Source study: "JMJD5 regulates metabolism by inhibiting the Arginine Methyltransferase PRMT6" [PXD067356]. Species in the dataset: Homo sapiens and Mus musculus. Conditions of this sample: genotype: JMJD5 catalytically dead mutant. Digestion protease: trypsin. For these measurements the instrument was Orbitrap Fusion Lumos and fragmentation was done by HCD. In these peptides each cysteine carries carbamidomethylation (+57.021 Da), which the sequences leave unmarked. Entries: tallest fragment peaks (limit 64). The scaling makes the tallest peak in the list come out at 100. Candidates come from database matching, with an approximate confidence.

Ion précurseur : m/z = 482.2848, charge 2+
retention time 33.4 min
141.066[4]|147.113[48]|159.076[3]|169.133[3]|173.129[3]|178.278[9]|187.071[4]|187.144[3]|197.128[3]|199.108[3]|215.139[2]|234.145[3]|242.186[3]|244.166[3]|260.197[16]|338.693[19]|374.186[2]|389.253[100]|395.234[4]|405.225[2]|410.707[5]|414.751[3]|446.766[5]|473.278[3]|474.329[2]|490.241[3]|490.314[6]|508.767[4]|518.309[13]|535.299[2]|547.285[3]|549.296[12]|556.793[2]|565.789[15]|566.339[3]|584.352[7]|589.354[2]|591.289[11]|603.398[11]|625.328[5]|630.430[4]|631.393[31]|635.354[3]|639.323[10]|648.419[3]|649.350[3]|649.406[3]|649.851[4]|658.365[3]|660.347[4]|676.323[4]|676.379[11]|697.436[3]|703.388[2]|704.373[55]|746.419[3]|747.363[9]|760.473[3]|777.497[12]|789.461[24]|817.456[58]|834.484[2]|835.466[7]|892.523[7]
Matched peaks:
147.113 y1 +K
260.197 y2 +L
474.329 y4 +TL
630.430 y5 +R
777.497 y6 +F
389.253 y6++
892.523 y7 +D
446.766 y7++
187.071 b2 +AD
490.241 b4 +FR
591.289 b5 +T
704.373 b6 +L
817.456 b7 +L
242.186 y2-H2O
760.473 y6-NH3
159.076 a2
676.379 a6
789.461 a7
473.278 prec-H2O++
187.144 TL-CO internal
197.128 TL-H2O internal
215.139 TL internal
405.225 FRT internal
518.309 FRTL internal
Possible identities:
* ADFRTLLK (0.99)
Calculated monoisotopic mass: 962.5549 Da | Precursor neutral mass: 962.555 Da